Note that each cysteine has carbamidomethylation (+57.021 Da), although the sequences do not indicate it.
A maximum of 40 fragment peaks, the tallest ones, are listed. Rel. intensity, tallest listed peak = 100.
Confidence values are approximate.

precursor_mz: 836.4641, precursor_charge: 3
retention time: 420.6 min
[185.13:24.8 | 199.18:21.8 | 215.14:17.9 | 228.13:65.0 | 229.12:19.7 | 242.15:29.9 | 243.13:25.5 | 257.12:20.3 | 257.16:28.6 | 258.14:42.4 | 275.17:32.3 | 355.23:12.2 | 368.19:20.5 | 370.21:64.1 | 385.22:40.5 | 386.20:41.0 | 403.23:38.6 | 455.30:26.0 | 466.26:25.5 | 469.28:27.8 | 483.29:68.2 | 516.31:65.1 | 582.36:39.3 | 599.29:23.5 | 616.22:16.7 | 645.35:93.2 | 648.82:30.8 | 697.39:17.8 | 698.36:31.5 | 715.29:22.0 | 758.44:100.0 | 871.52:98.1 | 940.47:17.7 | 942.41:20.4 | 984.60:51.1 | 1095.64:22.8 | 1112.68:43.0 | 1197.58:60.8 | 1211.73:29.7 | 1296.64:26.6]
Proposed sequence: IAANIVDAGDQEVVQLLLELQQK
P(correct): 0.99
Runners-up: n/a
Mods: none
Chemical formula: C110H187N29O37
Precursor error: +2.5 ppm
Intensity explained: 86%
Bond coverage: 16 of 22
From protein: IQ calmodulin-binding motif-containing protein 1 (TRIADDRAFT_53628, B3RPQ7)
Order not shown by the fragments: I1-A2, A3-N4, A8-D10, Q11-E12, Q22-K23
Identified fragments: 185.13 b2, 215.14 internal LE-CO, 228.13 internal NI, 229.12 internal EV, 242.15 internal QL, 243.13 internal LE, 257.12 internal QQ, 257.16 y2-H2O, 258.14 y2-NH3, 275.17 y2, 355.23 internal QLL, 370.21 b4, 385.22 y3-H2O, 386.20 y3-NH3, 403.23 y3, 455.30 a5, 466.26 b5-NH3, 483.29 b5, 516.31 y4, 582.36 b6, 645.35 y5, 697.39 b7, 758.44 y6, 871.52 y7, 940.47 b10, 984.60 y8, 1095.64 y9-NH3, 1112.68 y9, 1197.58 b12, 1211.73 y10, 1296.64 b13

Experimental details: Species sampled: Trichoplax sp. H2. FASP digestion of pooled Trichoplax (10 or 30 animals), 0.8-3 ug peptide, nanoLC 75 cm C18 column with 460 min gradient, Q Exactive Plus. Experimental condition: material: whole animals. Proteins were proteolysed with trypsin. Fragmentation mode: HCD.